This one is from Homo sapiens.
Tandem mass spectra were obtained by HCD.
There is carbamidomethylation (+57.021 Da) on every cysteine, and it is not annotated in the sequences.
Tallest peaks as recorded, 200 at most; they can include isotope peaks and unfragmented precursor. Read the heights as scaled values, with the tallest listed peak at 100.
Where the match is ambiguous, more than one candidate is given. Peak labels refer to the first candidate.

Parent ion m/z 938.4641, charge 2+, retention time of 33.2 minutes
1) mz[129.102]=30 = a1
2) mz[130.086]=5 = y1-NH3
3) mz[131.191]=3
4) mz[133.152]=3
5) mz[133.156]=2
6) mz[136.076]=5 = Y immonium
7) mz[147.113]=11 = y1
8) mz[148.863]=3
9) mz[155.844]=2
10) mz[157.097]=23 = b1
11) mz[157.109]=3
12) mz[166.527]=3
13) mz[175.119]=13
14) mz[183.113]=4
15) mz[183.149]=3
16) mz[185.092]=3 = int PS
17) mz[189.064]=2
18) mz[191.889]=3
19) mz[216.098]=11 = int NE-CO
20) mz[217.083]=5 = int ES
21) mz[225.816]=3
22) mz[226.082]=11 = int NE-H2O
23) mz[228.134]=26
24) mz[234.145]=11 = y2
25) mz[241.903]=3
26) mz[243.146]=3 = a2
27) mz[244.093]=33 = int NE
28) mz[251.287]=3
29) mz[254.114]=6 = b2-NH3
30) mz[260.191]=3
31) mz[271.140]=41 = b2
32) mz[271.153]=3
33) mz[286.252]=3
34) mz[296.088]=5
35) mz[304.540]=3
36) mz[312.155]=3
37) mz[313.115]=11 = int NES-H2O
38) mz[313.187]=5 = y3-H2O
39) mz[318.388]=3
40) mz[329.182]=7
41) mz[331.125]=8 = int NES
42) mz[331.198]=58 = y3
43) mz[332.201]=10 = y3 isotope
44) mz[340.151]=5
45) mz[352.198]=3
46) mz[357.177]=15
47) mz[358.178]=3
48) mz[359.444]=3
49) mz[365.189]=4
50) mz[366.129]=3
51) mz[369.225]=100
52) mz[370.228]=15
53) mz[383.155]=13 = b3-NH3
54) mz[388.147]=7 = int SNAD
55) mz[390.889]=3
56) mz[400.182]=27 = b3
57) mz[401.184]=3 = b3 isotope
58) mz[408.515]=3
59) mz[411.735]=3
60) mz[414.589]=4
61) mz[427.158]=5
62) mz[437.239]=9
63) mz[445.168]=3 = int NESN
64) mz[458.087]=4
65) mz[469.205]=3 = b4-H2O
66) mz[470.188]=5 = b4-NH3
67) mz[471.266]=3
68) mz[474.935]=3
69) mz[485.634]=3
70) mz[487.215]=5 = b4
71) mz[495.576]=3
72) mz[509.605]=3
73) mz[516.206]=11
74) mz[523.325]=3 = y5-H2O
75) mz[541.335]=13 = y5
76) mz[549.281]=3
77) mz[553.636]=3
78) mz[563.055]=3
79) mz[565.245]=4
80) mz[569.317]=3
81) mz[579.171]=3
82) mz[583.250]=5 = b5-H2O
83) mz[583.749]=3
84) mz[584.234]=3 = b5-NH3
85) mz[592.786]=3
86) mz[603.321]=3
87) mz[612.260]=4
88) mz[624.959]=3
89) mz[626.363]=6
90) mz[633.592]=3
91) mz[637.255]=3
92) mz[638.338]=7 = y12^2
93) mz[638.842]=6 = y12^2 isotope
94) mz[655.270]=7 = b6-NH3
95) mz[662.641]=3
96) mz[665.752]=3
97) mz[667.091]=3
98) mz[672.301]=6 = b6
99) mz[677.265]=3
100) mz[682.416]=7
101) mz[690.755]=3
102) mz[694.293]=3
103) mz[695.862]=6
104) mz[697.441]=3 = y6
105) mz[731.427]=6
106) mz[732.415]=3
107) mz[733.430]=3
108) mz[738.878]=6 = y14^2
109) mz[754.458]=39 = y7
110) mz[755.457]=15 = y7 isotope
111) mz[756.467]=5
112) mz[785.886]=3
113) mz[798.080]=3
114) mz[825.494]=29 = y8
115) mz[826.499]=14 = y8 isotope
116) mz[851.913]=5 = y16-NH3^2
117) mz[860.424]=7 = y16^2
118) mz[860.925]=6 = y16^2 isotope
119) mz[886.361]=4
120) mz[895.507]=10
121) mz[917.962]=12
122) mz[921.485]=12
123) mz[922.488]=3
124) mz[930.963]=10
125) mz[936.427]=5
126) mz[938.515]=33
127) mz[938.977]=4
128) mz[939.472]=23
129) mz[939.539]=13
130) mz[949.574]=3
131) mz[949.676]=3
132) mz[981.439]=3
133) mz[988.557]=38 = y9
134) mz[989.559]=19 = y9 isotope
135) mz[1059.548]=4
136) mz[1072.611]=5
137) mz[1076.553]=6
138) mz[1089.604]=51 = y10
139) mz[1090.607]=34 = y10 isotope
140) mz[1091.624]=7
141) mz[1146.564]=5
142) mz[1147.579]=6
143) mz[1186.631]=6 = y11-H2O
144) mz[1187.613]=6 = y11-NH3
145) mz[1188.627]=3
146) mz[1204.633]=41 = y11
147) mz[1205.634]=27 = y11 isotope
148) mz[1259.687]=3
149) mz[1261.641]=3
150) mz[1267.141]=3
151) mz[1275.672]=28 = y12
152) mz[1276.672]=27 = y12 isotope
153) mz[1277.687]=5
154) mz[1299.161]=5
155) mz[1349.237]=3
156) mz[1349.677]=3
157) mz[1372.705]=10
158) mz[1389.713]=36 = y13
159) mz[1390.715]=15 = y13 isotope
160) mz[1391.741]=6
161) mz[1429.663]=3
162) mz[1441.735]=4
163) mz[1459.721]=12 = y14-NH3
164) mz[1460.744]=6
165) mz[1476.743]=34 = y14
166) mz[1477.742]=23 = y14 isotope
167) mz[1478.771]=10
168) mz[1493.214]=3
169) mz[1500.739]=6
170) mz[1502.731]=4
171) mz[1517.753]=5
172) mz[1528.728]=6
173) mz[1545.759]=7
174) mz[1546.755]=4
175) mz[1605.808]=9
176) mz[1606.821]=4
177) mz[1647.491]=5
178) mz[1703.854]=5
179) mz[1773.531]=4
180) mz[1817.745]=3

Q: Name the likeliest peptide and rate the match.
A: {"(carb)-LNESNADTYAGRPLPSK": "very strong, 99%"}

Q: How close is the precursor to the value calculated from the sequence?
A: The m/z calculates to 938.4634, so the error is +0.7 ppm.

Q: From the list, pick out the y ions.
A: y1, y2, y3, y5, y6, y7, y8, y9, y10, y11, y12, y13, y14 and y16.

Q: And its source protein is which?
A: Structural maintenance of chromosomes flexible hinge domain-containing protein 1 (SMCHD1, A6NHR9), residues 796 to 812.

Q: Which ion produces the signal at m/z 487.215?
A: Peak m/z 487.215 -> b4: the first 4 residues (LNES), charge 1+.